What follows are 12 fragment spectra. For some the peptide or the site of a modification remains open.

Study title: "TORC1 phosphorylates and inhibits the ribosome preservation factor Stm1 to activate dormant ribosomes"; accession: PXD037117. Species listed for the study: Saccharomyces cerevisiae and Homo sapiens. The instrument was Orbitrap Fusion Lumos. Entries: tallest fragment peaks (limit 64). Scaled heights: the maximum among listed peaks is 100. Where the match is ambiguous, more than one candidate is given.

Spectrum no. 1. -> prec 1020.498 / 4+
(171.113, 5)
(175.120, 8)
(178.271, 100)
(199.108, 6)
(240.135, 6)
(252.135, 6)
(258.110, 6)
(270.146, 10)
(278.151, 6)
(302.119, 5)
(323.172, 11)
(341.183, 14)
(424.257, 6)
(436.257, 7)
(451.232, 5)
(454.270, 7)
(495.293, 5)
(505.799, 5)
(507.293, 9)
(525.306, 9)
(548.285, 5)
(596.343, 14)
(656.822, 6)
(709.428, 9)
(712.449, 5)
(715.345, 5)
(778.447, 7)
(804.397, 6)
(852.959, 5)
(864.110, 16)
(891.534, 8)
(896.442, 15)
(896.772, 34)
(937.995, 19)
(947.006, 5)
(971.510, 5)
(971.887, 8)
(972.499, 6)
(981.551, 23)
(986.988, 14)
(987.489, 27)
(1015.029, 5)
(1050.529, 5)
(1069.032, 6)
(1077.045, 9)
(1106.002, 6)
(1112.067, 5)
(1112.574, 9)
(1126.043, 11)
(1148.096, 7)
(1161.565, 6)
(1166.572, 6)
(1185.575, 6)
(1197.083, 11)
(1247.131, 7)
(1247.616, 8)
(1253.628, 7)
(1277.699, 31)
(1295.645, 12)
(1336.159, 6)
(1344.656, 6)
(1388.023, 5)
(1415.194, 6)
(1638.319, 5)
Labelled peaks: -
Proposed sequence: unknown

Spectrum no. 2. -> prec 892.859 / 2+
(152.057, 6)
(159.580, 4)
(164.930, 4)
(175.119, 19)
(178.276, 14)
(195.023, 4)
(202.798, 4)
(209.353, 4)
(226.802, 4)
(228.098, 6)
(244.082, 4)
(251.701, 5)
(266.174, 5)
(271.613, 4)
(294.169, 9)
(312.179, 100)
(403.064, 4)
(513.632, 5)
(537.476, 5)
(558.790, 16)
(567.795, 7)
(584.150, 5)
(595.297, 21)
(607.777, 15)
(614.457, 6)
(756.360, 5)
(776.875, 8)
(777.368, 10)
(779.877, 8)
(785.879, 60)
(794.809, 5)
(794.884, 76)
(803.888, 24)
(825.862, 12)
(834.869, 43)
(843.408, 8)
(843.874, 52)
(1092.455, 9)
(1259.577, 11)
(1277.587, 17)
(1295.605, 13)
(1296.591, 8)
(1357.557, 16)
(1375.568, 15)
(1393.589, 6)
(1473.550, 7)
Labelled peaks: -
Proposed sequence: no confident match

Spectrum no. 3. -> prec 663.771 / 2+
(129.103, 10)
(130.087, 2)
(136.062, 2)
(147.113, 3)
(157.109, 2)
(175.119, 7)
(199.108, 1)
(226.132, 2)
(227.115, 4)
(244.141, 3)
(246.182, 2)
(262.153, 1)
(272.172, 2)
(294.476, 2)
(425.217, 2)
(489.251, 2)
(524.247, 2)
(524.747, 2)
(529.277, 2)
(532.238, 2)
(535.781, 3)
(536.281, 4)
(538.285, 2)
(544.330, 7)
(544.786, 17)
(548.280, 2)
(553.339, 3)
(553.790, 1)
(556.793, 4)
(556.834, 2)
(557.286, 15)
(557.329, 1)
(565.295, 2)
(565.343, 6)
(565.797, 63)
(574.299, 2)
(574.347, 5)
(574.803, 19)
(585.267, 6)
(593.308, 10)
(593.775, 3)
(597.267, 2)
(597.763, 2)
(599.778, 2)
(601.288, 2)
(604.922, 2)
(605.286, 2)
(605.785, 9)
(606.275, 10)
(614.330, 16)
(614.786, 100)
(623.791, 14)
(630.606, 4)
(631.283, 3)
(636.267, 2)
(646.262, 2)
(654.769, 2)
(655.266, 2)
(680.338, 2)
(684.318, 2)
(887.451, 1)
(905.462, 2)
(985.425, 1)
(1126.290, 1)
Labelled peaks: -
Proposed sequence: unknown

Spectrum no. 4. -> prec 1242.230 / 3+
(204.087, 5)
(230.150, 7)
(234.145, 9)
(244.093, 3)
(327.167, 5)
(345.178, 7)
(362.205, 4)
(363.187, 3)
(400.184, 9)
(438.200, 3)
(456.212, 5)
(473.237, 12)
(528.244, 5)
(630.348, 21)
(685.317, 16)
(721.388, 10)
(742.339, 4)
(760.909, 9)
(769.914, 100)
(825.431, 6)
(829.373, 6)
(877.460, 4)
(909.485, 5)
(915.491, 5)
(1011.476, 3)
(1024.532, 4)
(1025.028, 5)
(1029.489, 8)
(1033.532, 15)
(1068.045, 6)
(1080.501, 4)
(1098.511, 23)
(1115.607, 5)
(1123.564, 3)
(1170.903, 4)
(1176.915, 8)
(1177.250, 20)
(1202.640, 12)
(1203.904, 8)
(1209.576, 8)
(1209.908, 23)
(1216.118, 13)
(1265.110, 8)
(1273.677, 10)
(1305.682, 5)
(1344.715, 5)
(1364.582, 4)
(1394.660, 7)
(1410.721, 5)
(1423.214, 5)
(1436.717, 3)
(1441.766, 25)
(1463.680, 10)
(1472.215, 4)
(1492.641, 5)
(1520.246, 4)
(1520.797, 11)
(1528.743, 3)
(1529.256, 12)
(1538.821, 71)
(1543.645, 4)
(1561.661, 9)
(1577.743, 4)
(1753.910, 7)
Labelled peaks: 230.150 (b2); 234.145 (y2); 244.093 (int. DQ); 327.167 (b3-H2O); 345.178 (b3); 363.187 (y3); 400.184 (int. PSQS); 456.212 (b4-NH3); 473.237 (b4); 528.244 (int. PSQSQ); 630.348 (y6); 685.317 (b6); 721.388 (y14^2); 742.339 (b7); 760.909 (y15-H2O^2); 769.914 (y15^2); 825.431 (y16-NH3^2); 829.373 (b8); 877.460 (y17^2); 915.491 (y8); 1011.476 (b10-H2O); 1024.532 (y20-H2O^2); 1025.028 (y20-NH3^2); 1029.489 (b10); 1033.532 (y20^2); 1068.045 (y21-H3PO4^2); 1098.511 (b11-H3PO4); 1115.607 (y10); 1202.640 (y11); 1209.576 (parent-H3PO4^3); 1209.908 (parent-H3PO4^3 M+1); 1216.118 (y24-H3PO4^2); 1265.110 (y24^2); 1273.677 (y12); 1344.715 (y13); 1364.582 (b13); 1394.660 (b14-H3PO4); 1441.766 (y14); 1492.641 (b14); 1520.797 (y15-H2O); 1538.821 (y15); 1561.661 (b15-H3PO4); 1577.743 (y31-H3PO4^2); 1753.910 (y17)
Proposed sequence: TKDQPDGSSLS(+79.97)PAQS(+79.97)PSQSQPPAASSLREPGLESK - probable, 95%
Modifications: phosphorylation on S11 and phosphorylation on S15
Monoisotopic mass: 3723.6666 Da

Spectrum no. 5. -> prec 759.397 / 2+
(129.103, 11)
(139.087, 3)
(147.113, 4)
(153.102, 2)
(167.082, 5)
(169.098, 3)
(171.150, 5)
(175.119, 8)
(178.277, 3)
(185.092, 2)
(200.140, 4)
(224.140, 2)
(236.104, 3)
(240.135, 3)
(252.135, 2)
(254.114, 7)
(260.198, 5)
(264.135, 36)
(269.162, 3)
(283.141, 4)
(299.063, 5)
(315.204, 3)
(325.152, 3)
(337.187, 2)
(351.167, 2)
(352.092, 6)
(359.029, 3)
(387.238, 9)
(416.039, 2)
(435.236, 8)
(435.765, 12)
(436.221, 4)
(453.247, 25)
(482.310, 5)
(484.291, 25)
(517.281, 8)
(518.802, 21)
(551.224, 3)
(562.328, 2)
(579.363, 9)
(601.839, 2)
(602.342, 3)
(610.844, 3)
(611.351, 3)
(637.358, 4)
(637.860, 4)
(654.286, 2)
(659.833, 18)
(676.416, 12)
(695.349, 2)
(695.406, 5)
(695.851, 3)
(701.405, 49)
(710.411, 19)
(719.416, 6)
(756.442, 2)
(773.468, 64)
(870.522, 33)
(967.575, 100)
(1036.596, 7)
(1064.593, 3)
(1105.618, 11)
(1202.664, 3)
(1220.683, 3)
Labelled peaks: 167.082 (int. PS-H2O); 169.098 (int. AP); 175.119 (y1); 185.092 (int. PS); 200.140 (b2); 352.092 (int. PSS(+79.97)); 387.238 (y7^2); 435.765 (y8^2); 453.247 (b5-H3PO4); 482.310 (y4); 484.291 (y9^2); 518.802 (y10-H3PO4^2); 551.224 (b5); 579.363 (y5); 610.844 (y12-H3PO4^2); 611.351 (y12-H3PO4^2 M+1); 659.833 (y12^2); 676.416 (y6); 695.349 (y13^2); 695.851 (y13^2 M+1); 710.411 (parent-H3PO4^2); 756.442 (y7-NH3); 773.468 (y7); 870.522 (y8); 967.575 (y9); 1036.596 (y10-H3PO4); 1220.683 (y12-H3PO4)
Proposed sequence: KAPSS(+79.97)PPPPPPPLR - secure, 98%
Modifications: phosphorylation on S5
Monoisotopic mass: 1516.7803 Da

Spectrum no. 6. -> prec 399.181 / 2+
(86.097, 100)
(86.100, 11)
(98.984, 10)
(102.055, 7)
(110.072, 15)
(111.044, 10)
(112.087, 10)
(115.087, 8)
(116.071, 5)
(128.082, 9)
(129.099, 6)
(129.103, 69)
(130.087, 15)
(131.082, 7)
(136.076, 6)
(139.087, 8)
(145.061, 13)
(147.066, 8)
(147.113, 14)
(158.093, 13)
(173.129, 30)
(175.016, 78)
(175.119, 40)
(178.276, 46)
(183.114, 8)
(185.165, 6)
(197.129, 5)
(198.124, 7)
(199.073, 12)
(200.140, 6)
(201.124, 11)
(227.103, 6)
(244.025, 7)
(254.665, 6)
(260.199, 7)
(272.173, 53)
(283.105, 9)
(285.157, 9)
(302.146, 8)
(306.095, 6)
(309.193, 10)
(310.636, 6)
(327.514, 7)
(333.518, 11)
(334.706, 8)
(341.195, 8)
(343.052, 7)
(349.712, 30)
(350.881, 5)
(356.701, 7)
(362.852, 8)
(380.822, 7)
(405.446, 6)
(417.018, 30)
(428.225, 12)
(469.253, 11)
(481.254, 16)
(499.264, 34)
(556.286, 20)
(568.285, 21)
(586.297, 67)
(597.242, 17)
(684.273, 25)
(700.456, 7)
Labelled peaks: 86.097 (Imm-L/I); 112.087 (Imm-R-NH3); 158.093 (y1-NH3); 173.129 (a2); 175.119 (y1); 183.114 (b2-H2O); 201.124 (b2); 272.173 (y2); 499.264 (y5-H3PO4); 586.297 (y6-H3PO4); 597.242 (y5); 684.273 (y6)
Proposed sequence: ISASS(+79.97)PR - probable, 95%
Modifications: phosphorylation on S5
Monoisotopic mass: 796.3480 Da

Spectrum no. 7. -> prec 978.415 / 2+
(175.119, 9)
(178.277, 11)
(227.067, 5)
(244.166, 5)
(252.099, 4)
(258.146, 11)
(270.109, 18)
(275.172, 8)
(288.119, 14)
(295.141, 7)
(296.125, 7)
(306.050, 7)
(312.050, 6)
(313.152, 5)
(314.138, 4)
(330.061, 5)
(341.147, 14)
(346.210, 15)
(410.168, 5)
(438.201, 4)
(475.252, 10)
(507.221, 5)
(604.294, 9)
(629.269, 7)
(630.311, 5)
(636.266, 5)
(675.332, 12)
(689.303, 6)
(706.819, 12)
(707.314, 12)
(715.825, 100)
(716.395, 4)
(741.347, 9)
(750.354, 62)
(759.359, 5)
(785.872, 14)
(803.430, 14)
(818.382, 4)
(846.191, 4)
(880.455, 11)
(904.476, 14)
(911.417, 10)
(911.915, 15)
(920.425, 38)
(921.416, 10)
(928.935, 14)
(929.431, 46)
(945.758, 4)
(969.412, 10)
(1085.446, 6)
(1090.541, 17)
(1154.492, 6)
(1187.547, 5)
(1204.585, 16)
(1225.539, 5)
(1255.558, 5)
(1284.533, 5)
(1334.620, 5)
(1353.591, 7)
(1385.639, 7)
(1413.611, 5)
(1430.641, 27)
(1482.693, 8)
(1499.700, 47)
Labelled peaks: 258.146 (y2-NH3); 270.109 (b3-H2O); 275.172 (y2); 288.119 (b3); 341.147 (b4-H2O); 346.210 (y3); 438.201 (b5-H2O); 475.252 (y4); 604.294 (y5); 675.332 (y6); 750.354 (y14-H3PO4^2); 785.872 (y15-H3PO4^2); 803.430 (y7); 904.476 (y8); 929.431 (parent-H3PO4^2); 969.412 (parent-H2O^2); 1090.541 (y10); 1187.547 (y11-NH3); 1204.585 (y11); 1499.700 (y14-H3PO4)
Proposed sequence: EGTAPS(+79.97)ENGETKAEEAQK - secure, 99%
Modifications: phosphorylation on S6
Monoisotopic mass: 1954.8157 Da

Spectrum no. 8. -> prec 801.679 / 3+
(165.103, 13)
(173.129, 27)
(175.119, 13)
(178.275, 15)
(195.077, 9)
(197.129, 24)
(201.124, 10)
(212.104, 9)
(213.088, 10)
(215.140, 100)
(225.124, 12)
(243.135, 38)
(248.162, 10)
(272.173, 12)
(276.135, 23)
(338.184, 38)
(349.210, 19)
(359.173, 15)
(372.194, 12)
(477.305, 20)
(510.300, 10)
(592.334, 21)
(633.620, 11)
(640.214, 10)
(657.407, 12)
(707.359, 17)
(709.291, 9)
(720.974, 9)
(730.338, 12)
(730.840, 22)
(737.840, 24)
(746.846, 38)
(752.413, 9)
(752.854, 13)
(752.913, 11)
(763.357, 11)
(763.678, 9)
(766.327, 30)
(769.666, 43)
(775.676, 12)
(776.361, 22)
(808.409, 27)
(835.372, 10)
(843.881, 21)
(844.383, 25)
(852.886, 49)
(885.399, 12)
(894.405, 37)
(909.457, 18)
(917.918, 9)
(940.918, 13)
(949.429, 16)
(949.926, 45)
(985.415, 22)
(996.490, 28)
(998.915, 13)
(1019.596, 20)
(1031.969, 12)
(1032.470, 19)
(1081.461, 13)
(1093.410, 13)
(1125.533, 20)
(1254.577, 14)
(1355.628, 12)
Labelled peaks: 213.088 (int. PD); 215.140 (a2); 225.124 (b2-H2O); 243.135 (b2); 248.162 (y2); 276.135 (int. FQ); 349.210 (y3); 372.194 (b3-H2O); 477.305 (y4); 592.334 (y5); 707.359 (y6); 709.291 (int. PDHTEE); 720.974 (y18^3); 737.840 (y13-H2O^2); 746.846 (y13^2); 808.409 (y7); 843.881 (y15-H2O^2); 844.383 (y15-H2O^2 M+1); 852.886 (y15^2); 894.405 (y16-H3PO4^2); 909.457 (y8); 996.490 (y9); 998.915 (y17-NH3^2); 1031.969 (y18-H3PO4^2); 1032.470 (y18-H3PO4^2 M+1); 1125.533 (y10); 1254.577 (y11); 1355.628 (y12)
Proposed sequence: ELFQT(+79.97)PDHTEESTTDDKTTK - secure, 99%
Modifications: phosphorylation on T5
Monoisotopic mass: 2402.0163 Da

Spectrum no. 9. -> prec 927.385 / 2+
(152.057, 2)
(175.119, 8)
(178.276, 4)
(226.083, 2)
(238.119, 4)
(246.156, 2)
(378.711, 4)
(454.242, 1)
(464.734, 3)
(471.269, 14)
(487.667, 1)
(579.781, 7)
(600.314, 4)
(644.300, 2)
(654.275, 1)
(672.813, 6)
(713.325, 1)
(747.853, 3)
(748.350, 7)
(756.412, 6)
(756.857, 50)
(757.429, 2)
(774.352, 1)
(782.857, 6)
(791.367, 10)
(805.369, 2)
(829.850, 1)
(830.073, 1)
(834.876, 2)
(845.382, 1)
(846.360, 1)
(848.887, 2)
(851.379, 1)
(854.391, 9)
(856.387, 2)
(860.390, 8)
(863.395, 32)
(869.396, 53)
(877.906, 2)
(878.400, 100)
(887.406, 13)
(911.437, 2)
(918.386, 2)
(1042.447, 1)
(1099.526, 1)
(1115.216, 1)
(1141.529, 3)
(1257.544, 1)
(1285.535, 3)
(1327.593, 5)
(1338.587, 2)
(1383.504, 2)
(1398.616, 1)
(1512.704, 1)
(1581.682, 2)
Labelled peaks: 175.119 (y1); 246.156 (y2); 454.242 (y4-NH3); 464.734 (y8^2); 471.269 (y4); 579.781 (y10^2); 600.314 (y5); 644.300 (y11^2); 672.813 (y12^2); 747.853 (y14-H2O^2); 748.350 (y14-NH3^2); 756.412 (y6); 756.857 (y14^2); 834.876 (y16-H3PO4^2); 878.400 (parent-H3PO4^2); 911.437 (y8-NH3); 918.386 (parent-H2O^2); 1141.529 (y10-NH3); 1285.535 (b13-H3PO4); 1327.593 (y12-NH3); 1383.504 (b13); 1398.616 (y13-NH3); 1512.704 (y14); 1581.682 (b16-H3PO4)
Proposed sequence: SSS(+79.97)PAGETEGDREPQAR - probable, 90% / SS(+79.97)SPAGETEGDREPQAR - outside chance, 5%
Localization is not certain.
Modifications: phosphorylation on S3
Monoisotopic mass: 1852.7589 Da

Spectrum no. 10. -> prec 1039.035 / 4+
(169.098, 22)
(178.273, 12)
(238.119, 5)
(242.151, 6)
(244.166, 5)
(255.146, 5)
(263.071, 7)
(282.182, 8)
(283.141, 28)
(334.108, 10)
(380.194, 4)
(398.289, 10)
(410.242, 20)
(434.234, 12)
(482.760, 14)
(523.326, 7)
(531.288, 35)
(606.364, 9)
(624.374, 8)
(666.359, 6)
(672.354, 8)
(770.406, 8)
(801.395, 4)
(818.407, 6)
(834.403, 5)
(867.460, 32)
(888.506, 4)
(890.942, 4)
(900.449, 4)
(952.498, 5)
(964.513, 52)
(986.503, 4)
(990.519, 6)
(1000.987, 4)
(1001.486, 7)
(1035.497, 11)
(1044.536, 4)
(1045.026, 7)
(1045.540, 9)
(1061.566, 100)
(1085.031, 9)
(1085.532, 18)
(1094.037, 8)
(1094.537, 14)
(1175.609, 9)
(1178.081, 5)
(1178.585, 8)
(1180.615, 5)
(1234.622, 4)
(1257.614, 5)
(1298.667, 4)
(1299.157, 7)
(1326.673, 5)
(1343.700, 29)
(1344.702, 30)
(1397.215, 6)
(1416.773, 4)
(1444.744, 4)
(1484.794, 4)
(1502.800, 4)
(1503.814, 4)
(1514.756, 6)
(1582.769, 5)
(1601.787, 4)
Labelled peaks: -
Proposed sequence: not identified

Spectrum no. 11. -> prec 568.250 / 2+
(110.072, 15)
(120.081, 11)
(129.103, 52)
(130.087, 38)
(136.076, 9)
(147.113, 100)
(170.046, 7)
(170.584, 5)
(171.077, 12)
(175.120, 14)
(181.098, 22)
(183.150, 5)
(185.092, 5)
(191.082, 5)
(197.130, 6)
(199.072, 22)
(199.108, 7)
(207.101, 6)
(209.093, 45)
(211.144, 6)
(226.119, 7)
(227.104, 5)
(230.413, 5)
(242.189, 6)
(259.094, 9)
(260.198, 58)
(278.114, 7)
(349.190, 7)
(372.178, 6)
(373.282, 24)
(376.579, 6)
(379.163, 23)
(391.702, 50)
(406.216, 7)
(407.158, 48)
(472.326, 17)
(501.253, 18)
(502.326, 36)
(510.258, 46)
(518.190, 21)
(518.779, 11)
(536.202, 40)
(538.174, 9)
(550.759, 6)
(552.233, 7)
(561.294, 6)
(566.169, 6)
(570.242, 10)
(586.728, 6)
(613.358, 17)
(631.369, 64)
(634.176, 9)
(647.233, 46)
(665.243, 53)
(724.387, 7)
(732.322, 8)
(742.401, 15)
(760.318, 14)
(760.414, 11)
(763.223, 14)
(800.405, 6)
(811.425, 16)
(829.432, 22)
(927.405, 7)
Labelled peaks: -
Proposed sequence: none found

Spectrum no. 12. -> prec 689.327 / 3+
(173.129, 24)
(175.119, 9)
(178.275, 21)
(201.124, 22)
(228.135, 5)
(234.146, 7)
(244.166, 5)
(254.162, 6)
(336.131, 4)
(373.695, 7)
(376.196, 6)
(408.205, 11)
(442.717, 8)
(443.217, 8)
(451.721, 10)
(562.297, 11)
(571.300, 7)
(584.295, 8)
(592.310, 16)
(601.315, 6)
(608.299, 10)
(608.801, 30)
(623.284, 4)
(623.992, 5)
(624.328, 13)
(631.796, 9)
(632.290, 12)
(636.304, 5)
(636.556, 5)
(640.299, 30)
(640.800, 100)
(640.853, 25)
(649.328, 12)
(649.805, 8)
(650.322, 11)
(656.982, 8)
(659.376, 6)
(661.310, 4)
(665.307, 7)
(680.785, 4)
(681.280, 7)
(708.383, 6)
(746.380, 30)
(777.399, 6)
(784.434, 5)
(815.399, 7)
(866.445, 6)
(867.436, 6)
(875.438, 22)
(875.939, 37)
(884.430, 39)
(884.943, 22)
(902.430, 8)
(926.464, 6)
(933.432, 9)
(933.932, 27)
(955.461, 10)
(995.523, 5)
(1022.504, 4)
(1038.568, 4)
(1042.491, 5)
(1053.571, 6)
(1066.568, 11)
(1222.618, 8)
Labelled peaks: 173.129 (a2); 175.119 (y1); 201.124 (b2); 373.695 (y7^2); 376.196 (y3); 408.205 (y8-H3PO4^2); 451.721 (y9-H3PO4^2); 562.297 (y5); 649.328 (y6); 650.322 (y6 M+1); 708.383 (int. PRPQQT); 746.380 (y7); 815.399 (y8-H3PO4); 902.430 (y9-H3PO4); 933.432 (y17^2); 995.523 (b9); 1038.568 (a10); 1066.568 (b10); 1222.618 (b12-H3PO4)
Proposed sequence: VTPRPQQTSASS(+79.97)PSSVNSR - probable, 95%
Modifications: phosphorylation on S12
Monoisotopic mass: 2064.9590 Da